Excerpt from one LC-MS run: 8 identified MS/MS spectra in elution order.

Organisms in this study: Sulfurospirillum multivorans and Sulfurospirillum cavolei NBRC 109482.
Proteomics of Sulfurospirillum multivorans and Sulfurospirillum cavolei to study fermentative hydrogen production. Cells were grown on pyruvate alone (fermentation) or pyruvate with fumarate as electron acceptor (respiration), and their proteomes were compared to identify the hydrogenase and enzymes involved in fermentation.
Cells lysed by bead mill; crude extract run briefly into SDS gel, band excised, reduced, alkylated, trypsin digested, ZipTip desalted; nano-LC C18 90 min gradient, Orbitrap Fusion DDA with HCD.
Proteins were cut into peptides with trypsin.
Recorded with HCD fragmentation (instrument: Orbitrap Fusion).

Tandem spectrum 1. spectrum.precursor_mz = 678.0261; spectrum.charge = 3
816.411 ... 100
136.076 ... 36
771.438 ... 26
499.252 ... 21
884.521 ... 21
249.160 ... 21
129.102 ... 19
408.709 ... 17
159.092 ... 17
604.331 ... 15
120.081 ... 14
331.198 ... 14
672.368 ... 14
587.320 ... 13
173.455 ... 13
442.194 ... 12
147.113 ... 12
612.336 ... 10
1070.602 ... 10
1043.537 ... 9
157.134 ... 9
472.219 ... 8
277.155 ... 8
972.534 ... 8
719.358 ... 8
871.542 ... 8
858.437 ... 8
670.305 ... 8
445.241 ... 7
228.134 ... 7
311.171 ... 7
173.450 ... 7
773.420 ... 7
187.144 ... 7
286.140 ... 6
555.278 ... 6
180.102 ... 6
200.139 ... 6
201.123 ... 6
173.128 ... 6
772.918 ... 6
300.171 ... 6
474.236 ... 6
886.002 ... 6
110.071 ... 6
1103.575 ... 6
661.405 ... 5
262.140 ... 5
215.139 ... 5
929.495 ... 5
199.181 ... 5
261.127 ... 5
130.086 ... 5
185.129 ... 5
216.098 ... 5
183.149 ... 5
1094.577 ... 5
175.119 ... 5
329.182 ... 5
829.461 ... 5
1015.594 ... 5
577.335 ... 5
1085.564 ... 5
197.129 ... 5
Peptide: YLGGTIPSSLNIPDTQIDK 0.90
Mods: none | Precursor neutral mass: 2031.056 Da
Fragment matches:
ion	m/z
y7	816.411
immonium Y	136.076
int PSSLN	499.252
a2	249.160
y1-H2O	129.102
y7^2	408.709
y5	604.331
b6-H2O	587.320
int PDTQ	442.194
y1	147.113
int PSSLNI	612.336
y9	1043.537
b2	277.155
y6	719.358
b9-H2O	858.437
int PDTQID	670.305
int LN	228.134
int TI-CO	187.144
int PDTQI	555.278
int LN-CO	200.139
int SL	201.123
int SL-CO	173.128
b5-H2O	474.236
b11	1103.575
y2	262.140
int TI	215.139
y8	929.495
y1-NH3	130.086
int GGT	216.098
int LGGT	329.182
b11-H2O	1085.564
int TI-H2O	197.129

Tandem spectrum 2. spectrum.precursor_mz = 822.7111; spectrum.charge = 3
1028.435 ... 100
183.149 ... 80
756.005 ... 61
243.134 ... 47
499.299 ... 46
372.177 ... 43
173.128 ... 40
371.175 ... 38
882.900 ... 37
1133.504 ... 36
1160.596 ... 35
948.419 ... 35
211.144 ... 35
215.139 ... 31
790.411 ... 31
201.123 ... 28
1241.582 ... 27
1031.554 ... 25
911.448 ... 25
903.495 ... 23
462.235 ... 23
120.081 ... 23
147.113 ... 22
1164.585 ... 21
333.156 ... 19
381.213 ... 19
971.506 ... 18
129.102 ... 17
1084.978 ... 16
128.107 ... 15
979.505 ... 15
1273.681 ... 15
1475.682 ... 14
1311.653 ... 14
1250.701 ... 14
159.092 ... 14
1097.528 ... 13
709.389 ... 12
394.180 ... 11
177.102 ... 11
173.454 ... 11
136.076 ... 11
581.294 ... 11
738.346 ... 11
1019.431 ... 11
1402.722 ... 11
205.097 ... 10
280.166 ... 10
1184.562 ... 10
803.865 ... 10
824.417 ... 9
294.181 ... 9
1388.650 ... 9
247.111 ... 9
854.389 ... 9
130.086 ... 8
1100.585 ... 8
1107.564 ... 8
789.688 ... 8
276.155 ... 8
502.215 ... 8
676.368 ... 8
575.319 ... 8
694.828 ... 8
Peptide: VTPIC[Carbamidomethyl]MGTMSFGSWSDKAESFK 0.99
Mods: carbamidomethylation on C5 | Precursor neutral mass: 2465.111 Da
Fragment matches:
ion	m/z
y18^2	1028.435
int PI-CO	183.149
y20^3	756.005
a2	173.128
int PIC[Carbamidomethyl]	371.175
y16^2	882.900
y20^2	1133.504
y17^2	948.419
int PI	211.144
b2	201.123
y11	1241.582
y8	911.448
immonium F	120.081
y1	147.113
y3	381.213
y1-H2O	129.102
y19^2	1084.978
y13	1475.682
immonium W	159.092
y9	1097.528
y6	709.389
y5	581.294
y13^2	738.346
y18-H2O^2	1019.431
b3-H2O	280.166
y10	1184.562
y14^2	803.865
y7	824.417
y2	294.181
y12	1388.650
y15^2	854.389
y1-NH3	130.086
y21^3	789.688
int PIC[Carbamidomethyl]M	502.215
y12^2	694.828
Likely interfering peptide: GFQFGGAGYM[Oxidation]IPNIR (2+, m/z 822.40): b2 205.097, b3 333.156, y4 499.299, y8 979.505, y10 1107.564, y11 1164.585, y12 1311.653

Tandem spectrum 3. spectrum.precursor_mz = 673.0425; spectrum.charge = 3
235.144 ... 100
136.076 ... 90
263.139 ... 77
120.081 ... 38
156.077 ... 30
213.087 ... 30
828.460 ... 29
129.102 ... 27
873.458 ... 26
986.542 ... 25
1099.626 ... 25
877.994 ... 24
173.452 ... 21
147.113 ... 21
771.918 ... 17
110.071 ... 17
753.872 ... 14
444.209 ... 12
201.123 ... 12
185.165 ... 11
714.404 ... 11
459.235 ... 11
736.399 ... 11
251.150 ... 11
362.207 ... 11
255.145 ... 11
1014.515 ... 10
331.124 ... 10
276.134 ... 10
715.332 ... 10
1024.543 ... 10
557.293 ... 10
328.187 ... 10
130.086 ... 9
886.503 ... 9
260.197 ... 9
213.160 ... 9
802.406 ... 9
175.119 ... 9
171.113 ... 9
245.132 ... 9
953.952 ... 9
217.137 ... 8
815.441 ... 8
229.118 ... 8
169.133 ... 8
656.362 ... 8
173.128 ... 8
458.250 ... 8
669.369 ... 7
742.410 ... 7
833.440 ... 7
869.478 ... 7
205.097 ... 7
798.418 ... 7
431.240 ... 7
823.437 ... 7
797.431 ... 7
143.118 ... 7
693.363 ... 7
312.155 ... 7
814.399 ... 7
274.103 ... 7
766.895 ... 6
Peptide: VYVLDTNIILHNTNFIK 0.99
Mods: none | Precursor neutral mass: 2016.106 Da
Fragment matches:
ion	m/z
a2	235.144
immonium Y	136.076
b2	263.139
immonium F	120.081
y14^2	828.460
y1-H2O	129.102
y7	873.458
y8	986.542
y9	1099.626
y15^2	877.994
y1	147.113
y13^2	771.918
immonium H	110.071
int LDTN	444.209
int LD-CO	201.123
int VL-CO	185.165
y12^2	714.404
y6	736.399
int LH	251.150
b3	362.207
int DTN	331.124
int VLD	328.187
y1-NH3	130.086
y2	260.197
int VL	213.160
b2-H2O	245.132
int LD	229.118
y15-NH3^2	869.478

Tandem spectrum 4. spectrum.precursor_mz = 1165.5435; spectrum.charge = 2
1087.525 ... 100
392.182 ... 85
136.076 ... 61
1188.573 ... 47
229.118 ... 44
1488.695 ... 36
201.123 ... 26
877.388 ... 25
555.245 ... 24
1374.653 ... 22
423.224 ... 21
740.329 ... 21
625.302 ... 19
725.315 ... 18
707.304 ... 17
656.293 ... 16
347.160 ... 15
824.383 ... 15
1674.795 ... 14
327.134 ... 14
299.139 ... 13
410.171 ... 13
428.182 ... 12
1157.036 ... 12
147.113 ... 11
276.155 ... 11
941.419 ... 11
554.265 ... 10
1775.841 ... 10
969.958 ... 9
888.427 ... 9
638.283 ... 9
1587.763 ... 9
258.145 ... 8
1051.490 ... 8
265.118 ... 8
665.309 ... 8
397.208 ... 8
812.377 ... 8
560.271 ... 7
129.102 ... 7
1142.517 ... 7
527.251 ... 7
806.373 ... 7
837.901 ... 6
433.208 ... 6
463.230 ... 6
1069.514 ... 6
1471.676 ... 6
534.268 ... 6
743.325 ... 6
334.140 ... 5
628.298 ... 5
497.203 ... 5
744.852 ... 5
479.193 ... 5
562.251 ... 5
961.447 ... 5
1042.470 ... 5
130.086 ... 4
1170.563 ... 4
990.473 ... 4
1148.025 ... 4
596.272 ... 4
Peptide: DIYYTSVNWTPLHDAMFEK 0.99
Mods: none | Precursor neutral mass: 2329.072 Da
Fragment matches:
ion	m/z
y9	1087.525
b3	392.182
immonium Y	136.076
y10	1188.573
b2	229.118
y12	1488.695
a2	201.123
y7	877.388
b4	555.245
y11	1374.653
y3	423.224
y6	740.329
y5	625.302
b6-H2O	725.315
b5	656.293
b7-H2O	824.383
y14	1674.795
int YY	327.134
int YY-CO	299.139
int YYT-H2O	410.171
int YYT	428.182
precursor-NH3^2	1157.036
y1	147.113
y2	276.155
y4	554.265
y15	1775.841
y16^2	969.958
y15^2	888.427
b5-H2O	638.283
y13	1587.763
y2-H2O	258.145
y17^2	1051.490
int YT	265.118
int PLHDAM	665.309
y1-H2O	129.102
b9	1142.517
a4	527.251
y14^2	837.901
int PLHD	463.230
y9-H2O	1069.514
y12-NH3	1471.676
int PLHDA	534.268
b6	743.325
a5	628.298
y12^2	744.852
int AMFE	479.193
y16-NH3^2	961.447
y1-NH3	130.086
y10-H2O	1170.563
y8	990.473

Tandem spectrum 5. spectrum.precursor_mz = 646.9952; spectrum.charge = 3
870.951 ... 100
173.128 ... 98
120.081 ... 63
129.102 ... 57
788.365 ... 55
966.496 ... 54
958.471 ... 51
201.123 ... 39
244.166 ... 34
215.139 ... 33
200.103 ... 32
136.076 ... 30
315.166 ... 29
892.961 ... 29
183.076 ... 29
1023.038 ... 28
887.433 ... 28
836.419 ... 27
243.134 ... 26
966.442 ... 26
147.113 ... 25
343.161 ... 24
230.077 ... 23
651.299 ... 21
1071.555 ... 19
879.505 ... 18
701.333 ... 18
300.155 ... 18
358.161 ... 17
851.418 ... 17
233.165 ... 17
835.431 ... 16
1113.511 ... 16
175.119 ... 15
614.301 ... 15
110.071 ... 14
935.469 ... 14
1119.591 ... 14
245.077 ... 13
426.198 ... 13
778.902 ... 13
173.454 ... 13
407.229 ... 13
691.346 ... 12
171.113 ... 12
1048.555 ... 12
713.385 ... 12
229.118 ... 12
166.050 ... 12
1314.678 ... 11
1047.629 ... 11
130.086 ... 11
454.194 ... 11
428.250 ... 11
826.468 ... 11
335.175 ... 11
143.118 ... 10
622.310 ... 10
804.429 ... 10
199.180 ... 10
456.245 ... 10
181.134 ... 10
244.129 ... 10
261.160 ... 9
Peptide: IEDLKNIFDSIEDYPK 0.99
Mods: none | Precursor neutral mass: 1937.964 Da
Fragment matches:
ion	m/z
immonium F	120.081
y1-H2O	129.102
y2	244.166
a2	215.139
immonium Y	136.076
b2	243.134
y8	966.442
y1	147.113
y5	651.299
b3	358.161
y7	851.418
y9	1113.511
y3	407.229
b6	713.385
y1-NH3	130.086
b7	826.468

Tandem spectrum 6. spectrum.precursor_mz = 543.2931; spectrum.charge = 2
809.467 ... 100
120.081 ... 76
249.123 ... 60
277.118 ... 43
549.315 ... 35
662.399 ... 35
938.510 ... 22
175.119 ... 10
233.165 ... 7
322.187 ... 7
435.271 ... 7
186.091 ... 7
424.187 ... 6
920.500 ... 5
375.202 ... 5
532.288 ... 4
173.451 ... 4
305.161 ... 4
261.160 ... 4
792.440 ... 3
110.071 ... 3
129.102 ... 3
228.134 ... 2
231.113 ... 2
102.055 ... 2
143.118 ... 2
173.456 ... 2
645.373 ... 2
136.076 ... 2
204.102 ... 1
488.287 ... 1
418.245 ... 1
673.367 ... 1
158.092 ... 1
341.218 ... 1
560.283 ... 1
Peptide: FEFLNLFR 0.99
Mods: none | Precursor neutral mass: 1084.572 Da
Fragment matches:
ion	m/z
y6	809.467
immonium F	120.081
a2	249.123
b2	277.118
y4	549.315
y5	662.399
y7	938.510
y1	175.119
int FL-CO	233.165
y2	322.187
y3	435.271
b3	424.187
y7-H2O	920.500
int FLN	375.202
y4-NH3	532.288
y2-NH3	305.161
int FL	261.160
y6-NH3	792.440
int LN	228.134
immonium E	102.055
y5-NH3	645.373
int FLNL	488.287
y3-NH3	418.245
y1-NH3	158.092
int LNL	341.218

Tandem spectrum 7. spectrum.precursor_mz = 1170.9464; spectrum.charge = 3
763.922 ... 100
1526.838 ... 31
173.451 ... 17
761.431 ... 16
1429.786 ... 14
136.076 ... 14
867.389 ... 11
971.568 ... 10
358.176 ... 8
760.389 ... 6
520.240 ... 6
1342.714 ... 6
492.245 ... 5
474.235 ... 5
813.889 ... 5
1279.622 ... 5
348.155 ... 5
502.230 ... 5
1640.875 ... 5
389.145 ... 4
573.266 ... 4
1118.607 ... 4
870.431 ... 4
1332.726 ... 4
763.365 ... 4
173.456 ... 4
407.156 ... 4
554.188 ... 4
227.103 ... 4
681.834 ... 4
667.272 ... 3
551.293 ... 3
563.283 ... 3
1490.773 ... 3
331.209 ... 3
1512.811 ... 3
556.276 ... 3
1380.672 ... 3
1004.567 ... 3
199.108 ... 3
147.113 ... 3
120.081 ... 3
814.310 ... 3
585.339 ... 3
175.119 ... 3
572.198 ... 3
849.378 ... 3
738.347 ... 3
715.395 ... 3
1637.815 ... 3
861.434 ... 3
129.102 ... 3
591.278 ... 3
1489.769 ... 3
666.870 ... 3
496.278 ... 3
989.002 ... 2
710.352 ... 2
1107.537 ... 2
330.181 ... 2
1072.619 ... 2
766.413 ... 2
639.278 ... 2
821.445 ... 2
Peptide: EGYGIAFEPTTLTYTLLNPPYPTPIPLGYGVR 0.99
Mods: none | Precursor neutral mass: 3509.817 Da
Fragment matches:
ion	m/z
y14^2	763.922
y14	1526.838
y7	761.431
y13	1429.786
immonium Y	136.076
b8	867.389
y9	971.568
int PPY	358.176
b5	520.240
a5	492.245
b12	1279.622
int AFE	348.155
b5-H2O	502.230
y15	1640.875
b4-H2O	389.145
b6-H2O	573.266
y12	1332.726
b4	407.156
int EP	227.103
y5	551.293
a6	563.283
y3	331.209
int PPYPT	556.276
b13	1380.672
int PT	199.108
immonium F	120.081
y11^2	585.339
y1	175.119
b8-H2O	849.378
b7	738.347
y13^2	715.395
b6	591.278
y12^2	666.870
a7	710.352
y10	1072.619

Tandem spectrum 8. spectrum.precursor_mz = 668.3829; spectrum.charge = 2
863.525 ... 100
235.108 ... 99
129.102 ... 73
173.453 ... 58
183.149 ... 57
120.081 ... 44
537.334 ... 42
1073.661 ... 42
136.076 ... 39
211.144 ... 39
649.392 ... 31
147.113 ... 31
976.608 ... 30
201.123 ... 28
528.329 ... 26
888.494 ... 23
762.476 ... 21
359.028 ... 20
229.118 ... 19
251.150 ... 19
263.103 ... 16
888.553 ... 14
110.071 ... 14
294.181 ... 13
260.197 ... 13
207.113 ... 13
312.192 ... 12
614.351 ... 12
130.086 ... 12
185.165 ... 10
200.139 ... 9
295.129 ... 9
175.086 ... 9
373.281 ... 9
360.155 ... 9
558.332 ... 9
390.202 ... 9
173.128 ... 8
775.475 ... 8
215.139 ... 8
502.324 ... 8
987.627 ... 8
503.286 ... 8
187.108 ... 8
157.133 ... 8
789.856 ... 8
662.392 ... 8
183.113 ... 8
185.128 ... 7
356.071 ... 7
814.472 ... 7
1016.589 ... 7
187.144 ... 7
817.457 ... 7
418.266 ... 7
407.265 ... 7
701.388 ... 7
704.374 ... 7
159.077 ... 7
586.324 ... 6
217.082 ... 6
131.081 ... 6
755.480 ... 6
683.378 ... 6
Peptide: DFPLTIFELLK 0.99
Mods: none | Precursor neutral mass: 1334.751 Da
Fragment matches:
ion	m/z
y7	863.525
a2	235.108
y1-H2O	129.102
int PL-CO	183.149
immonium F	120.081
y9^2	537.334
y9	1073.661
int PL	211.144
y5	649.392
y1	147.113
y8	976.608
y9-H2O^2	528.329
y6	762.476
b2	263.103
int PLT-H2O	294.181
y2	260.197
int PLT	312.192
y1-NH3	130.086
y3	373.281
b3	360.155
int IFE	390.202
int LT	215.139
y4	502.324
int IFEL	503.286
int LT-CO	187.144
int PLTIFE	701.388